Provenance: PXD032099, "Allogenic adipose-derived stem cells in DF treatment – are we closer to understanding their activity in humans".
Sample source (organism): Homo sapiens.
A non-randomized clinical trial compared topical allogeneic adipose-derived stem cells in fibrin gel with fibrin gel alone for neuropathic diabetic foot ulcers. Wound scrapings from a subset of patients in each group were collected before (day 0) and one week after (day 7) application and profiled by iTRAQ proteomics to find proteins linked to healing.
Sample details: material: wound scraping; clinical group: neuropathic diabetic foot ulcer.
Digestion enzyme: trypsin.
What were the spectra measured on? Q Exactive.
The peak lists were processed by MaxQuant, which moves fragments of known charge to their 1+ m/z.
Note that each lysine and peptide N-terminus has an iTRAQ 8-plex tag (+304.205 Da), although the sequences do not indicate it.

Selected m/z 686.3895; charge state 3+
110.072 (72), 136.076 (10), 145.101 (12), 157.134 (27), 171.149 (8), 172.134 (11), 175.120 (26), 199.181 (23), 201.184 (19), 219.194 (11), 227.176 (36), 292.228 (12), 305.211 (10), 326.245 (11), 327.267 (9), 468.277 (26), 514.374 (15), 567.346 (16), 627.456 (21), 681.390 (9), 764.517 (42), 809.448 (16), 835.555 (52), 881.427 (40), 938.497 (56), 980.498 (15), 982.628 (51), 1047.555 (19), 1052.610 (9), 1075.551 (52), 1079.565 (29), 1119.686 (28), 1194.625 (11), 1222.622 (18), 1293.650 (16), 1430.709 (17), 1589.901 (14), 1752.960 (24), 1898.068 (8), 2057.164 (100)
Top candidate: YVGGQEHFAHLLILR
Confidence: confident, 99%
Next best: none found
Mods: only the fixed ones | Chemical formula: C89[13C]7H149N26[15N]O23 | Calculated mass: 2056.1525 Da | Matched intensity: 77% | Bond coverage: 11 of 14 | From protein: Alpha-1-acid glycoprotein 1 (ORM1, P02763) | Taxon: Homo sapiens
Matched peaks:
110.072	immonium H
136.076	immonium Y
175.120	y1
199.181	internal-LL-CO
227.176	internal-LL
468.277	b1
514.374	y4
567.346	b2
627.456	y5
681.390	b4
764.517	y6
809.448	b5
835.555	y7
938.497	b6
982.628	y8
1047.555	a7
1075.551	b7
1119.686	y9
1194.625	a8
1222.622	b8
1293.650	b9
1430.709	b10
1589.901	y14
1752.960	b13-NH3
2057.164	prec